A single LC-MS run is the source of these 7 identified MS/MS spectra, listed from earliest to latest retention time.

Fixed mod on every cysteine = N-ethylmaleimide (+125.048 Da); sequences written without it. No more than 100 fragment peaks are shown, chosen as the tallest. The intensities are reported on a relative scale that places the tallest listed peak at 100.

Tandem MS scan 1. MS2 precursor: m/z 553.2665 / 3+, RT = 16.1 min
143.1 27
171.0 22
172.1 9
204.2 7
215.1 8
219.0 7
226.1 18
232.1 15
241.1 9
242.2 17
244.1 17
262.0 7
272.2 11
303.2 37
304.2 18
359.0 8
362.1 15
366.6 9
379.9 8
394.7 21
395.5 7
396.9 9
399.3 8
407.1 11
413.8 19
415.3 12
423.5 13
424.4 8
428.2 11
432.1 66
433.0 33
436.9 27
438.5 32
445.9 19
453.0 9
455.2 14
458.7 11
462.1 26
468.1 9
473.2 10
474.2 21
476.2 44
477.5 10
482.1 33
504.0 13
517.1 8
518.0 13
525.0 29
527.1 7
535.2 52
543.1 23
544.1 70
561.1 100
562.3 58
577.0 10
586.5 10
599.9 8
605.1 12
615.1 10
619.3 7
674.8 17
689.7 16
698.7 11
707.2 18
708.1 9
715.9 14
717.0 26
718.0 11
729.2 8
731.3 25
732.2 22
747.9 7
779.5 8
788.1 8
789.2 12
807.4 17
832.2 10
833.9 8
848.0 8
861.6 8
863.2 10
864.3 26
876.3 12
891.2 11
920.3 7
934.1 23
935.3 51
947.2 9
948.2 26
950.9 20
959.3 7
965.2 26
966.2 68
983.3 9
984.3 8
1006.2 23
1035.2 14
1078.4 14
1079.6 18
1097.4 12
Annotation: y2 (232.1), y3 (303.2), y4 (432.1), y5 (561.1), y7 (731.3), y8 (832.2), y10 2+ (518.0), y11 2+ (586.5), b2 (244.1), b9 (983.3), y5-H2O (543.1), y5-NH3 (544.1), b4-H2O (468.1), y13 2+ or b6-NH3 (707.2)
Assignment: ENEIHTTTGLEEAGR via the M+1 peak
Probability correct: 0.99
Other candidates: none found

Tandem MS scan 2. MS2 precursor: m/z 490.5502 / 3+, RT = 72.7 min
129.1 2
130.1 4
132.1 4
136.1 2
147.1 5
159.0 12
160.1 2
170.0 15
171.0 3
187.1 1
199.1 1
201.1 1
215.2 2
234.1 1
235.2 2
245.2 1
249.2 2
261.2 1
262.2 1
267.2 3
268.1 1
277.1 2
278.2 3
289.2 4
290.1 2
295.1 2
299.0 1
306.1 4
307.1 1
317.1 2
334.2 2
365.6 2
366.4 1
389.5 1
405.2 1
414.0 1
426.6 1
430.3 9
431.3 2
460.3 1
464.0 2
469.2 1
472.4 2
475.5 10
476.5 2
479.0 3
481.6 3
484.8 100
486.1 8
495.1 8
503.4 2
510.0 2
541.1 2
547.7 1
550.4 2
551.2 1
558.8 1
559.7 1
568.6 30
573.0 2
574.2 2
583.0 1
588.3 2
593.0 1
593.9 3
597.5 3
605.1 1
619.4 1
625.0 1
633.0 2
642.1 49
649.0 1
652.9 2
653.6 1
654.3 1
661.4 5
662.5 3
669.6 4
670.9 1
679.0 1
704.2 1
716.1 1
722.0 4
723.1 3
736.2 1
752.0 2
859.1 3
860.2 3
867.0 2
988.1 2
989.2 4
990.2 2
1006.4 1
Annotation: y1 (147.1), y2 (278.2), y6 2+ (430.3), y8 2+ (568.6), y9 2+ (642.1), y1-H2O (129.1), y1-NH3 (130.1), a2 (306.1), y7-H2O 2+ or y7-NH3 2+ (486.1), W immonium (159.0)
Assignment: WFFEHEEWMK via the M+1 peak
Probability correct: 0.99
Other candidates: none found

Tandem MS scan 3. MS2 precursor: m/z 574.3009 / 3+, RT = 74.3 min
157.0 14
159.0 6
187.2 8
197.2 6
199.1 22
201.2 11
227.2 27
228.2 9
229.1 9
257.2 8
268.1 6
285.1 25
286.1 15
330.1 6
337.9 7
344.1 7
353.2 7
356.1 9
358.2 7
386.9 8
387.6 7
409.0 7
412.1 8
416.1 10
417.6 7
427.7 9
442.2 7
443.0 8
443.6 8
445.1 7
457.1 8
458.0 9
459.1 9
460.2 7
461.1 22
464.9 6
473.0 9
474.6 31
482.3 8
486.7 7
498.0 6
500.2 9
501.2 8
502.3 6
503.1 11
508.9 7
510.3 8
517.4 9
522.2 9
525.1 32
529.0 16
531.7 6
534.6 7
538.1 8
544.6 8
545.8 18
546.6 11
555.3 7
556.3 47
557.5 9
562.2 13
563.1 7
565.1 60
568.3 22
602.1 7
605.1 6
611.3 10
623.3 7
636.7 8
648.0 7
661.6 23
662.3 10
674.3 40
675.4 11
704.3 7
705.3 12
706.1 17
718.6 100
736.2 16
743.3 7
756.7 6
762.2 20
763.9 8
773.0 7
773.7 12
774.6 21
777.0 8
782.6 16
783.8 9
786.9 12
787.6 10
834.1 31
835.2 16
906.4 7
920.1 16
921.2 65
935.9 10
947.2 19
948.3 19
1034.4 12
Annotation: y3 (416.1), y5 (674.3), y7 2+ (443.6), y10 2+ (636.7), y11 2+ (718.6), y12 2+ (786.9), y12 3+ (525.1), b5 (705.3), b6 (834.1), b6 2+ (417.6), b7 (947.2), b7 2+ (474.6), b12 2+ (787.6), b2 or y2-H2O (285.1), W immonium (159.0), y5 13C (675.4), b6 13C (835.2)
Assignment: FHYAWELVEEIRK via the M+1 peak
Probability correct: 0.99
Other candidates: none found

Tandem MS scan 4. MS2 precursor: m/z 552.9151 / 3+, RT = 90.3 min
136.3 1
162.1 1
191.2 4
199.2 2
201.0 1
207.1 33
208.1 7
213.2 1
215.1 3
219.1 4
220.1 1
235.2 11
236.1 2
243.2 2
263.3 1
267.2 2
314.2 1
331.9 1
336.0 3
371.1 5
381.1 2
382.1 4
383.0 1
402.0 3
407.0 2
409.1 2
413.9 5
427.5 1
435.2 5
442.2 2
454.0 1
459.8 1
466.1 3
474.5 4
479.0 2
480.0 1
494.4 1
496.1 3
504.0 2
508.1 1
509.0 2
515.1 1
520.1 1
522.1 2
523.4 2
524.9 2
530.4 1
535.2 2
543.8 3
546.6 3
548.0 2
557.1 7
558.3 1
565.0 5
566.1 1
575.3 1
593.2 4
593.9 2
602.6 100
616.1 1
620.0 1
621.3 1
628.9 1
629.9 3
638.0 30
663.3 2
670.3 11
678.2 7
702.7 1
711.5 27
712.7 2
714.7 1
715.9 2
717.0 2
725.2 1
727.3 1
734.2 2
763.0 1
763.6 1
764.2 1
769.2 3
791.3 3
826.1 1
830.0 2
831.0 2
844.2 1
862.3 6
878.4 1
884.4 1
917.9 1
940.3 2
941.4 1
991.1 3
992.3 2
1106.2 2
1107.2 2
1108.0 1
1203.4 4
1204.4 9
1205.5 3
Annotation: y9 (1203.4), y9 2+ (602.6), y9 3+ (402.0), y10 2+ (638.0), y11 2+ (711.5), b2 (235.2), b4-H2O (435.2), a2 (207.1)
Assignment: SFFAPDCFHFNAK via the M+1 peak
Probability correct: 0.99
Other candidates: none found

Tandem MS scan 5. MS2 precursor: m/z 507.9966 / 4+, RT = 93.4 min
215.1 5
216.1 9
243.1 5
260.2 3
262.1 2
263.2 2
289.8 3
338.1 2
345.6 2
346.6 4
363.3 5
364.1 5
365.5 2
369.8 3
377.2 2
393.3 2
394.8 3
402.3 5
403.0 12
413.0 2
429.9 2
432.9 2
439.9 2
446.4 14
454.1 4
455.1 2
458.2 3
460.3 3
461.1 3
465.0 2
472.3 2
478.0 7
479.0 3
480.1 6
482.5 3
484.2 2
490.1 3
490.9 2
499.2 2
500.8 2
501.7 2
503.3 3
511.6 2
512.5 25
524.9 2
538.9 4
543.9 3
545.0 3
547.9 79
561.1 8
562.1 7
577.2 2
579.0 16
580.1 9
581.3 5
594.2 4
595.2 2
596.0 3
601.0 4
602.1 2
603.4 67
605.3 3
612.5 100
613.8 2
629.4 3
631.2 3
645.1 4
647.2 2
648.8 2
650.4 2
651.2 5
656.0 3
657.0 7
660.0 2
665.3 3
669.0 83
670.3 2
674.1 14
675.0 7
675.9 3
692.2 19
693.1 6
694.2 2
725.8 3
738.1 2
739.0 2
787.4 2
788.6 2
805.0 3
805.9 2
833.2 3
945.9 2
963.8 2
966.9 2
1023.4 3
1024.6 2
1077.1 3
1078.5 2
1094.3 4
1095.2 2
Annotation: y4 (454.1), y8 (1023.4), y8 2+ (512.5), y9 (1094.3), y9 2+ (547.9), y10 2+ (612.5), y11 2+ (669.0), y11 3+ (446.4), b2 (216.1), b4 (478.0), b5 (579.0), b6 (692.2), y10-H2O 2+ (603.4), b5-H2O (561.1), b6-H2O (674.1), b7 2+ or y10-NH3 3+ (403.0), b6-H2O 13C (675.0), b6 13C (693.1), y9 13C (1095.2)
Assignment: TNFDTLLEAGCHFGHLK via the M+1 peak
Probability correct: 0.99
Other candidates: none found

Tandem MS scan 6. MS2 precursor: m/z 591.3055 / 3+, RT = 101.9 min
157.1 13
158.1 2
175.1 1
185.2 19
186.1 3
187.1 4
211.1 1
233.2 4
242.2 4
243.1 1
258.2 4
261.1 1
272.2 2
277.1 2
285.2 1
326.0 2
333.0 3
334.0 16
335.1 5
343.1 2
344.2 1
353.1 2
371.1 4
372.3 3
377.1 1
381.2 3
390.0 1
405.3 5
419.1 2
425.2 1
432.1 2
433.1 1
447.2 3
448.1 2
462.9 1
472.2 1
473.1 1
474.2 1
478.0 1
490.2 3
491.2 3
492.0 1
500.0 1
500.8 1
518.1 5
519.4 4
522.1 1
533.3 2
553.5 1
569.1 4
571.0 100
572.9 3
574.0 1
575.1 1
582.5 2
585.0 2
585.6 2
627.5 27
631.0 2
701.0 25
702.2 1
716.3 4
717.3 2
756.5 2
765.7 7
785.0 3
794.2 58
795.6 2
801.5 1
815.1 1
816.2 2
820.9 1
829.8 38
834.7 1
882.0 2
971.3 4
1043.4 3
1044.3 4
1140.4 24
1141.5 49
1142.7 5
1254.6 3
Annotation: y3 (333.0), y4 (432.1), y5 (569.1), y6 (716.3), y8 (1043.4), y9 (1140.4), y9 2+ (571.0), y10 2+ (627.5), y11 2+ (701.0), y13 2+ (794.2), y14 2+ (829.8), b2 (185.2), b3 (242.2), b4 (371.1), b5 (518.1), a5 (490.2), a2 or y1-H2O (157.1), y6 13C (717.3)
Assignment: IAGEFLPCVFHVSAR via the M+1 peak
Probability correct: 0.99
Other candidates: none found

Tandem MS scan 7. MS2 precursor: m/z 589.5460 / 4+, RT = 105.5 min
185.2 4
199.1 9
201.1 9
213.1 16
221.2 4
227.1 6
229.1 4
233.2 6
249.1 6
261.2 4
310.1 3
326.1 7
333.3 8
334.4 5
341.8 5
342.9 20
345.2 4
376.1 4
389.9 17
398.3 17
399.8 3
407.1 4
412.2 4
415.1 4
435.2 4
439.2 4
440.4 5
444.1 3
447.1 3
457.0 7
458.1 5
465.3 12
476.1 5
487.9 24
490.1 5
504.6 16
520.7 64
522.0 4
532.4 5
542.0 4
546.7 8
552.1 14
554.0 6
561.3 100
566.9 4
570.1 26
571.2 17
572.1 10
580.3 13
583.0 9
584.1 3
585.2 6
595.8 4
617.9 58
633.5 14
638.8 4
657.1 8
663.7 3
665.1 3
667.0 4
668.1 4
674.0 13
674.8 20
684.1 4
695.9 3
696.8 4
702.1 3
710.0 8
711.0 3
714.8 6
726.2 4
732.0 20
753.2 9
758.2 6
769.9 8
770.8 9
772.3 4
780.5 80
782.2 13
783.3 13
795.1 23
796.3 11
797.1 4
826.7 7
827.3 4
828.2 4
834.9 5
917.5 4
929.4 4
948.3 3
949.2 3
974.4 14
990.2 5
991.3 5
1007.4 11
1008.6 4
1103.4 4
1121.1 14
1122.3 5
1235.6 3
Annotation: y3 (407.1), y5 (657.1), y6 (758.2), y8 2+ (487.9), y10 2+ (617.9), y11 2+ (674.8), y12 2+ (732.0), y13 2+ (780.5), y13 3+ (520.7), y16 3+ (633.5), b4 (457.0), b5 (570.1), b7 (795.1), b7 2+ (398.3), b9 (1007.4), b9 2+ (504.6), y8 or b17 2+ (974.4), b7 13C (796.3), b9 13C (1008.6)
Assignment: GDFHIPQPDIIFSETHITMR via the M+1 peak
Probability correct: 0.99
Other candidates: none found

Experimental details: Digestion of the proteins employed trypsin. Fragmentation: HCD; instrument: Orbitrap Fusion Lumos. MS2 resolution: low (0.5 m/z tolerance).